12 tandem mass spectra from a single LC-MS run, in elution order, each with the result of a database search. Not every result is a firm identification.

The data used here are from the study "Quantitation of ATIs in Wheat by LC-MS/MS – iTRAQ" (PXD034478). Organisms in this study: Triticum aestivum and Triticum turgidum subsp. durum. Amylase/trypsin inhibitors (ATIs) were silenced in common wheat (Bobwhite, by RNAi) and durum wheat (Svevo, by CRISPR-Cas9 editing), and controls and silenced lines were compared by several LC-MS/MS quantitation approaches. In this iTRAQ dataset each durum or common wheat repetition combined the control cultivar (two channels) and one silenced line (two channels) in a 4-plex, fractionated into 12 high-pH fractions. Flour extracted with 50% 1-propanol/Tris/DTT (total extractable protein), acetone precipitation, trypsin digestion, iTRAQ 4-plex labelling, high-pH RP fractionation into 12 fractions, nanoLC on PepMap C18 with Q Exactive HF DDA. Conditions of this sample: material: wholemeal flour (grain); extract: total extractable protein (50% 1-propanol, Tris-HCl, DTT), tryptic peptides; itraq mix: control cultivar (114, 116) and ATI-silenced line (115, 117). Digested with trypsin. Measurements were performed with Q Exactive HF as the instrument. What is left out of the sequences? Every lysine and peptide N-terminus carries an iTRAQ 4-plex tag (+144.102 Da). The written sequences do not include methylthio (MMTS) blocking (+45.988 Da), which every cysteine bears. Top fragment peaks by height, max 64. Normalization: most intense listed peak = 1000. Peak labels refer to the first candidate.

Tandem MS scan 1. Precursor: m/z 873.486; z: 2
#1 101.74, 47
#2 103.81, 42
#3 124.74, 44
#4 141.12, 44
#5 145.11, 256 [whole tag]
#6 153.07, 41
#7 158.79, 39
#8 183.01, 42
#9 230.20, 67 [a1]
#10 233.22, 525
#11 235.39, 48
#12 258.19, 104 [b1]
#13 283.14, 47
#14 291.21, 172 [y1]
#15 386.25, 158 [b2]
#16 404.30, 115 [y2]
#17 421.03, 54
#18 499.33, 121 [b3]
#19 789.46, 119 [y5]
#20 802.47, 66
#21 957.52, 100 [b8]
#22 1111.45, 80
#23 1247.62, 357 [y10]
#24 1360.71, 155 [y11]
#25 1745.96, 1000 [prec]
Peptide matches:
1. IQLGGQTDQEQLK | near certain
Molecular formula: C69[13C]6H128N20[15N]2O25
Backbone bonds with an ion: 6 of 12
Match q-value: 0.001

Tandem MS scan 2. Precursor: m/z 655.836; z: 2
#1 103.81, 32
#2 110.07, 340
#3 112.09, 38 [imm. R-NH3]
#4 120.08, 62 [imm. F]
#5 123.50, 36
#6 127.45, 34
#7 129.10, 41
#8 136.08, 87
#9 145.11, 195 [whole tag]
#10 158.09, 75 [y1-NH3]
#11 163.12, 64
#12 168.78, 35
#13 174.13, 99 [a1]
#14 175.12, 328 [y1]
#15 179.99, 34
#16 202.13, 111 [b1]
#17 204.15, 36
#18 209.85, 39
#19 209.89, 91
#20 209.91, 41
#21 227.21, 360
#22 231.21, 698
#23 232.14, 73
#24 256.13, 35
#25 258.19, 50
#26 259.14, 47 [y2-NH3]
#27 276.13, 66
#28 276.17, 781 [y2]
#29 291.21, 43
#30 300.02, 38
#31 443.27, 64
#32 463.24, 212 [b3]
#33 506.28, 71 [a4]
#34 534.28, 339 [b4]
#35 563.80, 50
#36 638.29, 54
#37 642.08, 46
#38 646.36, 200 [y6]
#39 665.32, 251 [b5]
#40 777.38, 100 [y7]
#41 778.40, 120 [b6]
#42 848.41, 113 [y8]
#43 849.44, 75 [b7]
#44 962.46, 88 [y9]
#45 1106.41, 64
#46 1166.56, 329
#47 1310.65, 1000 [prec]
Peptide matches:
1. GFNAMIAADTR | near certain
Molecular formula: C53[13C]3H91N16[15N]O17S
Backbone bonds with an ion: 9 of 10
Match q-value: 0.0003

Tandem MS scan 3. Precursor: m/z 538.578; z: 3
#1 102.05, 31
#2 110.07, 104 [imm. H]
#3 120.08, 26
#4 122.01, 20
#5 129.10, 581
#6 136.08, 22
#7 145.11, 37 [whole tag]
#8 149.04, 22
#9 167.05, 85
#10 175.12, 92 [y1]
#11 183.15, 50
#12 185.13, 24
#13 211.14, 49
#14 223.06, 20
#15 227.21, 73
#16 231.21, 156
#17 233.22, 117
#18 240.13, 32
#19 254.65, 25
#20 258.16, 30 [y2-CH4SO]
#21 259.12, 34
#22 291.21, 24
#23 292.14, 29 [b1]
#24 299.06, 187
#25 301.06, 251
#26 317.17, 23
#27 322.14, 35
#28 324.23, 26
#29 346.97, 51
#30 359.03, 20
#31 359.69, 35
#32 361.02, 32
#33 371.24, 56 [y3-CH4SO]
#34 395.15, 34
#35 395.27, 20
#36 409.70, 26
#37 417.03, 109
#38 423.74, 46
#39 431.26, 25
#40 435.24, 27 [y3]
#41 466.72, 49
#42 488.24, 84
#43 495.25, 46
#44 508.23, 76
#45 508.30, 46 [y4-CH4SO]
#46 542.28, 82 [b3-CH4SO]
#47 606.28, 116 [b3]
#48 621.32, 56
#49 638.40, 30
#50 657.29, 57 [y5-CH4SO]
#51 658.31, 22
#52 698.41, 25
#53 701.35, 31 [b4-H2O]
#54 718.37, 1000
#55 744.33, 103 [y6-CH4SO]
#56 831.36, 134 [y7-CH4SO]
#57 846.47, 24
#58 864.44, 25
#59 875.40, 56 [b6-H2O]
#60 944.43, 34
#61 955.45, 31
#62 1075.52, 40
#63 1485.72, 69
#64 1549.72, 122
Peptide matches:
1. M[+15.9949]WQLSSCHIM[+15.9949]R | very likely
Molecular formula: C64[13C]3H108N19[15N]O18S4
Backbone bonds with an ion: 4 of 10
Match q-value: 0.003

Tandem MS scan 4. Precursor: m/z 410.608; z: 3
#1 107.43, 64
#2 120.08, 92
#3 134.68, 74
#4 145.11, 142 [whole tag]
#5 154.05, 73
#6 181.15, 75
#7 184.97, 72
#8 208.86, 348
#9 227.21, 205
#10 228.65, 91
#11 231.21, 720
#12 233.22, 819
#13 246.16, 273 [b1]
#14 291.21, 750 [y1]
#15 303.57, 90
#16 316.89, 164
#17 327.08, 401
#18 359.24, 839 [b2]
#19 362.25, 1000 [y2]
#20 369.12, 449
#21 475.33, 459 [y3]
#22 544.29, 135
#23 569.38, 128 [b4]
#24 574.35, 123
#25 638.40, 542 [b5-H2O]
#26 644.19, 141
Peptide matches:
1. TIPLSVIAK | near certain
Molecular formula: C52[13C]6H104N12[15N]2O14
Backbone bonds with an ion: 6 of 8
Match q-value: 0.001

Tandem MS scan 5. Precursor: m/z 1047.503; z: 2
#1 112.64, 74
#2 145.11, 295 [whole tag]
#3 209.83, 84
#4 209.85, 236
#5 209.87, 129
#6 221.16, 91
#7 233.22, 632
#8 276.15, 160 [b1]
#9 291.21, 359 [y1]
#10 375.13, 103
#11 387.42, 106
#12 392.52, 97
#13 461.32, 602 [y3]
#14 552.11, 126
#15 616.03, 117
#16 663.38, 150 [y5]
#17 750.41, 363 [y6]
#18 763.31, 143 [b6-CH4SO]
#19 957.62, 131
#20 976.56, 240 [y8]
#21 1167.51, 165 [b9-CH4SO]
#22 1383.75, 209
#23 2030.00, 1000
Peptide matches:
1. MSSM[+15.9949]DDQYLLSSDGLK | likely
2. M[+15.9949]SSMDDQYLLSSDGLK | long shot
The fragments leave the site open.

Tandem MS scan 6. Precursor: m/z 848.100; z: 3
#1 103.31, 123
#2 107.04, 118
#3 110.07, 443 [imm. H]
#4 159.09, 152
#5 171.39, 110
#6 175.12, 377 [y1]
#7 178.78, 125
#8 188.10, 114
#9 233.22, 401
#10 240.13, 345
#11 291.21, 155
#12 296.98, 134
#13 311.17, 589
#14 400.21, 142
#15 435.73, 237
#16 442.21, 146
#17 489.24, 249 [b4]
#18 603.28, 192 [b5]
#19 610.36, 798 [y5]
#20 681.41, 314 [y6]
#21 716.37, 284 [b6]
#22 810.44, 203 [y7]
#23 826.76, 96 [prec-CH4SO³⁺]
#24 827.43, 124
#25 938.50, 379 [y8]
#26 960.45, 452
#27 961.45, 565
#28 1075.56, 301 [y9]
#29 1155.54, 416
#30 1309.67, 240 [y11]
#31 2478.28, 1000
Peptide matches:
1. GATDNLTAVM[+15.9949]VSFHQEAPPQIR | very likely
Molecular formula: C107[13C]3H176N31[15N]O35S
Backbone bonds with an ion: 10 of 21
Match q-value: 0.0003

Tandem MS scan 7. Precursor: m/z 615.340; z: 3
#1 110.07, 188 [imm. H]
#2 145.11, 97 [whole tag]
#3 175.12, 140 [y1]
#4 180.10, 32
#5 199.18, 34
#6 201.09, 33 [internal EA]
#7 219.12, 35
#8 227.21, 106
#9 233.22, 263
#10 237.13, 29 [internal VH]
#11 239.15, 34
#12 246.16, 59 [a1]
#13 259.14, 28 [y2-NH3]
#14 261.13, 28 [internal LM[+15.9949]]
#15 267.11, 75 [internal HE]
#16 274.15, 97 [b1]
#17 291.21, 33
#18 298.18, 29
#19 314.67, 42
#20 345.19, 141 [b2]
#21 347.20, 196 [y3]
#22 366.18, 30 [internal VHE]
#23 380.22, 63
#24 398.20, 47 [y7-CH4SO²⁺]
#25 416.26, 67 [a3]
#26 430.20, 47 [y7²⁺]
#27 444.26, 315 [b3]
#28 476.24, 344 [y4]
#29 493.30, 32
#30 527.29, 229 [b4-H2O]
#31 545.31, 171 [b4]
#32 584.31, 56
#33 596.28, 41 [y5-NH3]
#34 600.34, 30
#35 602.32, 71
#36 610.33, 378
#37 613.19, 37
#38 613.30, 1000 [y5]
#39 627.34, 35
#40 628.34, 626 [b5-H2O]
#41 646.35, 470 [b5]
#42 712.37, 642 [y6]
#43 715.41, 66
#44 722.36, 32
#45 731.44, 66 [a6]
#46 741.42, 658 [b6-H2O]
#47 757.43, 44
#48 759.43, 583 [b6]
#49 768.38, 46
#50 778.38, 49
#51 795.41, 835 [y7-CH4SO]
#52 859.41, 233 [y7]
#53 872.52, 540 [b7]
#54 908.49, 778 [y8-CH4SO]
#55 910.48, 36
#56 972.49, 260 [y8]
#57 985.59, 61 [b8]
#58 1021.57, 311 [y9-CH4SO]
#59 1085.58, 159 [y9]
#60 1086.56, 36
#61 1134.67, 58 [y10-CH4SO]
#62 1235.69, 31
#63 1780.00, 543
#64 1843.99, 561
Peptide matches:
1. EAVTTLLLM[+15.9949]VHEATR | near certain
Molecular formula: C77[13C]3H138N21[15N]O25S
Backbone bonds with an ion: 13 of 14
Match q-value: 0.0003

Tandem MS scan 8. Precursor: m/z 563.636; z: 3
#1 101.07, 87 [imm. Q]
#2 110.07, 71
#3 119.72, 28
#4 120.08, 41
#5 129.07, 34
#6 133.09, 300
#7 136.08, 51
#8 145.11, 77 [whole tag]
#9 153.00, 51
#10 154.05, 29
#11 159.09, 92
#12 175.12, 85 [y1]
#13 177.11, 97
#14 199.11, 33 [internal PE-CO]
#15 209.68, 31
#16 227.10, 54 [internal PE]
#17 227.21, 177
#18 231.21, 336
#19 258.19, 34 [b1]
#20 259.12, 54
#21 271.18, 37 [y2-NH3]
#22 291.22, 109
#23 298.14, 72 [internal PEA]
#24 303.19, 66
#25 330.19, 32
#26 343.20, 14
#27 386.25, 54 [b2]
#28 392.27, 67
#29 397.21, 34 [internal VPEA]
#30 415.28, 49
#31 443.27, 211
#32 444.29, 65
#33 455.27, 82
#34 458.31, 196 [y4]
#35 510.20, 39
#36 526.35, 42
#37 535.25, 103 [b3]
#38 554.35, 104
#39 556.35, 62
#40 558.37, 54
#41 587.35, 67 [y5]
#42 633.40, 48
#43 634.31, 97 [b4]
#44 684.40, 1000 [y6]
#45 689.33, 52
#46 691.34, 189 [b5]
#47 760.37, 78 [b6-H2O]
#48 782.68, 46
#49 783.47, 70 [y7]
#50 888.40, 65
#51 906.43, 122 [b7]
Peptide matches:
1. LQCVGSQVPEAVLR | near certain
Molecular formula: C69[13C]3H125N20[15N]O21S2
Backbone bonds with an ion: 10 of 13
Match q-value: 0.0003

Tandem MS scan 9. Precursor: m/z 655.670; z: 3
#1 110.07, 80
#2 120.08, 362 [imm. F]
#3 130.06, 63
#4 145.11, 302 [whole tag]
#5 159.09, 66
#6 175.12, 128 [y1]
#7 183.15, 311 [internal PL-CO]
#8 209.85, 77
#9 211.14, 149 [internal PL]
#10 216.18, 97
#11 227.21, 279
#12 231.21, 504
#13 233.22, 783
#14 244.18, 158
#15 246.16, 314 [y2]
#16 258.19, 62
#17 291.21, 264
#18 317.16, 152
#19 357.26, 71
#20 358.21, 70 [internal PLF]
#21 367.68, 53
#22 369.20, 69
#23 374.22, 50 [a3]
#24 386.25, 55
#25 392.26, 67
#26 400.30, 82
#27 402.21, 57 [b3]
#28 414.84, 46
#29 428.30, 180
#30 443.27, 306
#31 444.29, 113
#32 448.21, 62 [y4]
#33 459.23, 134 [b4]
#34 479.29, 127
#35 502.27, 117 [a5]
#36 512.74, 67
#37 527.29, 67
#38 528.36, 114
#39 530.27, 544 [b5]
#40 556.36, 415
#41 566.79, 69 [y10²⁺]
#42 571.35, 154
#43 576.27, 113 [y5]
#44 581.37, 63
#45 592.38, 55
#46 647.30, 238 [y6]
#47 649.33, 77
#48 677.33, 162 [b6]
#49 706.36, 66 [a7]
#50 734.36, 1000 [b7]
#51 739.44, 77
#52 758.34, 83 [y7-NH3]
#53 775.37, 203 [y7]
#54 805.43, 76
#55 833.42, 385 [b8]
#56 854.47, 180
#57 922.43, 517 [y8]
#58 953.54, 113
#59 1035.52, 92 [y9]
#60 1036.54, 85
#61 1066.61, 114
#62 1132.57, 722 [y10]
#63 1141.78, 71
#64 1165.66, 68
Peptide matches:
1. AGEGAFGVPLFQAQSDAR | near certain
Molecular formula: C84[13C]3H133N24[15N]O27
Backbone bonds with an ion: 14 of 17
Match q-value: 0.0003
Likely also present: VIVDFLSTK/2 at m/z 655.40, with 291.21 = y1, 357.26 = b2, 392.26 = y2, 479.29 = y3, 571.35 = b4, 592.38 = y4, 739.44 = y5, 854.47 = y6, 953.54 = y7

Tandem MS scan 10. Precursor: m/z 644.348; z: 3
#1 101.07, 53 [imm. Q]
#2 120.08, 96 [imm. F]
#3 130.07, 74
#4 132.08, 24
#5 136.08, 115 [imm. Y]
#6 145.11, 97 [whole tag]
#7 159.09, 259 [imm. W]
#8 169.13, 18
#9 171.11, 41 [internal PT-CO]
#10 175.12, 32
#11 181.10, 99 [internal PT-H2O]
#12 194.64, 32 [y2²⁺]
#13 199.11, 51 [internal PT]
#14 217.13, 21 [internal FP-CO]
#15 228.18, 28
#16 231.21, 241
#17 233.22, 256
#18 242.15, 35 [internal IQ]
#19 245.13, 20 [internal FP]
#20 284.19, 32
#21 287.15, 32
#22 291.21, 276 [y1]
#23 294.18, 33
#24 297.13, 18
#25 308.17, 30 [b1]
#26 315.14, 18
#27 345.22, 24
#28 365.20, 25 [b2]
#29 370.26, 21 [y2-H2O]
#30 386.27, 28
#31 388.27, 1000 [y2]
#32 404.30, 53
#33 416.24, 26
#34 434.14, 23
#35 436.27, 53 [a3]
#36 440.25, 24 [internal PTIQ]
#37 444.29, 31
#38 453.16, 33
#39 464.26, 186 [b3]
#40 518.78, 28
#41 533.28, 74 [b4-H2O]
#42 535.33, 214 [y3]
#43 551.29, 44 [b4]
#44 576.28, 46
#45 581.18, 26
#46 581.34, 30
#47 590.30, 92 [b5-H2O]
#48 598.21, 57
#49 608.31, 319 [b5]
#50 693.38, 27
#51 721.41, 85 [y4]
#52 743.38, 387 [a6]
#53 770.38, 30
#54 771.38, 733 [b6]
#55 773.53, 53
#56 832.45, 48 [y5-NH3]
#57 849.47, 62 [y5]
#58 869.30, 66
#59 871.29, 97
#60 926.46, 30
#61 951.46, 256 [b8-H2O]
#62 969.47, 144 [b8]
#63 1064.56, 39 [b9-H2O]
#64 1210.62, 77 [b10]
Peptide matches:
1. YGVSGYPTIQWFPK | near certain
Molecular formula: C89[13C]6H135N19[15N]2O22
Backbone bonds with an ion: 12 of 13
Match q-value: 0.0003

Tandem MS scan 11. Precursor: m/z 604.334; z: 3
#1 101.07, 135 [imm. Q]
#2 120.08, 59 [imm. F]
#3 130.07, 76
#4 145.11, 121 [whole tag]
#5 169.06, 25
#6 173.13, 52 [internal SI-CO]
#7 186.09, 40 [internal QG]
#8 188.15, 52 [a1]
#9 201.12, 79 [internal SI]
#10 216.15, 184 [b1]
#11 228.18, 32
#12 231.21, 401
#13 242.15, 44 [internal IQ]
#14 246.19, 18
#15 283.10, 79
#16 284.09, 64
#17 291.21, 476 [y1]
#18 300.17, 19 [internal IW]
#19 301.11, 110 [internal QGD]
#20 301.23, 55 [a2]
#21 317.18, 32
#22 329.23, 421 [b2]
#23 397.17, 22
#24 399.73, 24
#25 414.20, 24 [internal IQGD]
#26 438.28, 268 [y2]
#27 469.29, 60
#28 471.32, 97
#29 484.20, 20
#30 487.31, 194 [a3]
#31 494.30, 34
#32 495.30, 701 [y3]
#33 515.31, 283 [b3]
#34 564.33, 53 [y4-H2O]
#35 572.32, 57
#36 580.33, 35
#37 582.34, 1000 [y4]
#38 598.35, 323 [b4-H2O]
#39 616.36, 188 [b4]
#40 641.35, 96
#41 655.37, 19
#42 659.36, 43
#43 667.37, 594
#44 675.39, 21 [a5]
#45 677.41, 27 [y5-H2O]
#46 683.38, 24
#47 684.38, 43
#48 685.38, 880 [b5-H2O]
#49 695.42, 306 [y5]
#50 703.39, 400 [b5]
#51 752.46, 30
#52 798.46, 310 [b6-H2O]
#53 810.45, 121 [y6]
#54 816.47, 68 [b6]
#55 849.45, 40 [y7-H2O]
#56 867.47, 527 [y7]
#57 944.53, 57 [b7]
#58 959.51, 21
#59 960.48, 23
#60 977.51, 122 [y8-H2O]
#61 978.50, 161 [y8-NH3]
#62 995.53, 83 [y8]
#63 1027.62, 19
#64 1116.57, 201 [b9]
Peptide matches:
1. AIWTSIQGDLSGFK | near certain
Molecular formula: C78[13C]6H131N19[15N]2O23
Backbone bonds with an ion: 13 of 13
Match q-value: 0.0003

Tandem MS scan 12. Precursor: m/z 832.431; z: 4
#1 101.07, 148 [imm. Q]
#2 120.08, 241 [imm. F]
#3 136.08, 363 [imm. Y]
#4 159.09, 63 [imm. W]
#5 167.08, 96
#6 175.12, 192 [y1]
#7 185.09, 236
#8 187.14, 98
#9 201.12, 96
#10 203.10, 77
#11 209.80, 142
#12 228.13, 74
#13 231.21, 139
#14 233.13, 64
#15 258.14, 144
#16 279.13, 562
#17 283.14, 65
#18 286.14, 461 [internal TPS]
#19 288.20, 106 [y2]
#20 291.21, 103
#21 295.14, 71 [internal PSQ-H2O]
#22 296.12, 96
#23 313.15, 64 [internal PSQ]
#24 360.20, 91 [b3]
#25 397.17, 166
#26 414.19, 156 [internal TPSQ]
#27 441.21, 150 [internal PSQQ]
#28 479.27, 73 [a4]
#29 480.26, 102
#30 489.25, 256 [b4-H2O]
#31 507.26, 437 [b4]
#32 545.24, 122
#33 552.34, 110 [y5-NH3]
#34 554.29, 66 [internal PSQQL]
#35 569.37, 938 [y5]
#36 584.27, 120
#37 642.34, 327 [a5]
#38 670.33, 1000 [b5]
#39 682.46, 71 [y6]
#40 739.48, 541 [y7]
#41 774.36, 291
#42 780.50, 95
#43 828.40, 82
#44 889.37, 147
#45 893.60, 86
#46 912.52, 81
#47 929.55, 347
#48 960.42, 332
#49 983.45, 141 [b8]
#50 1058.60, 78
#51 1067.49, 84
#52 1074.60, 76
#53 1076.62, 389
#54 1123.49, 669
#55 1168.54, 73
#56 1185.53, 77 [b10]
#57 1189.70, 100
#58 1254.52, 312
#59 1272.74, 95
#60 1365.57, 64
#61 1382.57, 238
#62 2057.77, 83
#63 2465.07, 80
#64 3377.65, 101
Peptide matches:
1. AGSFYPSETTPSQQLQQM[+15.9949]IFWGIPALLR | very likely
Molecular formula: C150[13C]3H232N37[15N]O43S
Backbone bonds with an ion: 10 of 27
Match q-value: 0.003